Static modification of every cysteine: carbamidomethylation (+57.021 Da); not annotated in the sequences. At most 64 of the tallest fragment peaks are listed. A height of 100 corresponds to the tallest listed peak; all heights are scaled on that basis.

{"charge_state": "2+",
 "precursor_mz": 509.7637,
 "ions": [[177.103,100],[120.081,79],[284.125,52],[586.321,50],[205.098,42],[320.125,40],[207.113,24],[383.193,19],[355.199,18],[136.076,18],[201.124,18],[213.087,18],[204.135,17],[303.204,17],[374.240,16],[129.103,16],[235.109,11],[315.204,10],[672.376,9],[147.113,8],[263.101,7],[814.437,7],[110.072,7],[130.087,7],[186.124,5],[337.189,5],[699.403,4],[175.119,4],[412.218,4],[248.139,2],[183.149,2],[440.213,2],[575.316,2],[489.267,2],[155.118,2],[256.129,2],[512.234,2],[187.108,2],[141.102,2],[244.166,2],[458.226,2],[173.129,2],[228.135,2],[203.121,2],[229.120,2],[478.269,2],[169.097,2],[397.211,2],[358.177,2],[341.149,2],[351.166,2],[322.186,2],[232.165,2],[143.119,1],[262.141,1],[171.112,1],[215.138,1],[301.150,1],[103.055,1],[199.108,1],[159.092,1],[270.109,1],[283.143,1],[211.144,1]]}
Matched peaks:
- Imm-F, 120.081
- y1-H2O, 129.103
- y1-NH3, 130.087
- int. AV-CO, 143.119
- y1, 147.113
- int. AV, 171.112
- a2, 177.103
- int. IP-CO, 183.149
- y2-H2O, 186.124
- y2-NH3, 187.108
- int. DI-CO, 201.124
- y2, 204.135
- b2, 205.098
- int. IP, 211.144
- int. PD, 213.087
- int. AVG, 228.135
- int. DI, 229.120
- int. FD-CO, 235.109
- int. FD, 263.101
- int. PDA, 284.125
- y3, 303.204
- b3, 320.125
- y4, 374.240
- int. PDAV, 383.193
- int. IPDA, 397.211
- int. PDAVG, 440.213
- y5, 489.267
- y6, 586.321
- y7, 699.403
- y8, 814.437
Top hit: GFDIPDAVGK
How sure: very strong, 99%
Modified residues: none
Error: -0.3 ppm
Matched intensity: 80%
Bond coverage: 8 of 9
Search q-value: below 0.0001
Protein: glucokinase (NCU00575, Q7SF75)
Location: 415-424
Order not fixed by the main ion series: G1-F2

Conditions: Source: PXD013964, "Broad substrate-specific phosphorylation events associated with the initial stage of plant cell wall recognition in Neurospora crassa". The sample material stems from Neurospora crassa. Sample conditions: strain: FGSC 2489; genotype: wild type; medium: Vogel's salts, pre-grown on 2% sucrose; treatment: cellobiose; dose: 0.5%; time: 2 minute. For digestion, trypsin was used. MS instrument: Q Exactive.